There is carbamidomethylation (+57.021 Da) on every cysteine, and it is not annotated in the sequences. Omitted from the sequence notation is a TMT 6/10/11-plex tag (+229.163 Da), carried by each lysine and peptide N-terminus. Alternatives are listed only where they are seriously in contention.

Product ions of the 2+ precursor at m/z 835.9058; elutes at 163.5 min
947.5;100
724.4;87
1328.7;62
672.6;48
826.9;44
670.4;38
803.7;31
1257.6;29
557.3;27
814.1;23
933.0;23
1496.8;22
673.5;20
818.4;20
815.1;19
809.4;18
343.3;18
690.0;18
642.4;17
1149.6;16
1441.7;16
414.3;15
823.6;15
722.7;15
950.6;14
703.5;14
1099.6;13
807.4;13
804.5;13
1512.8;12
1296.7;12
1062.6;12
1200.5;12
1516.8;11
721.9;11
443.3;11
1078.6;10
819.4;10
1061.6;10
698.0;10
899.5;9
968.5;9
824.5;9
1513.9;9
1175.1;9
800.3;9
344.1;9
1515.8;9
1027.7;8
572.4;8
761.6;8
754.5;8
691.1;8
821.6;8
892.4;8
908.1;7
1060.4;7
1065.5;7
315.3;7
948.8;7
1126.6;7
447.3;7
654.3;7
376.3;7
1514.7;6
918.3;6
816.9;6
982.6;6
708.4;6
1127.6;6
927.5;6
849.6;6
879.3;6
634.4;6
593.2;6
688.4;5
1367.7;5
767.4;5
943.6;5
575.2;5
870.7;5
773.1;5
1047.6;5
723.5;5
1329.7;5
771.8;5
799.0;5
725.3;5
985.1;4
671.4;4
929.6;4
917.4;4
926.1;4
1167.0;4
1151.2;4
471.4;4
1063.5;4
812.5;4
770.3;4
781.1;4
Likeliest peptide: IAGTMEDMAFAER
ID confidence: 0.99
Modifications: only the fixed ones
Theoretical neutral mass: 1669.8007 Da
Error: -2.2 ppm
Explained intensity: 40%
Measured neutral mass: 1669.797 Da
Fragment annotation: 947.5 is b7, 724.4 is y6, 1328.7 is y12, 826.9 is precursor-H2O++, 1257.6 is y11, 1496.8 is b12, 343.3 is b1, 1149.6 is b9, 414.3 is b2, 703.5 is b5, 1099.6 is y9, 1296.7 is b10, 1200.5 is y10, 443.3 is a3, 1078.6 is b8, 968.5 is y8, 572.4 is b4, 315.3 is a1, 593.2 is y5, 1367.7 is b11, 1329.7 is y12 iso1, 725.3 is y6 iso1, 929.6 is b7-H2O, 471.4 is b3

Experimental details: Sample origin: Rattus norvegicus. Sample conditions: strain: Han Wistar (RjHan:WI); time: 12 weeks on diet; diet: CDAA and CSAA animals mixed in one TMT plex. Digestion was done with trypsin. The measurements used Orbitrap Fusion Lumos as the mass spectrometer and CID for fragmentation. Fragment m/z values are accurate only to about 0.5.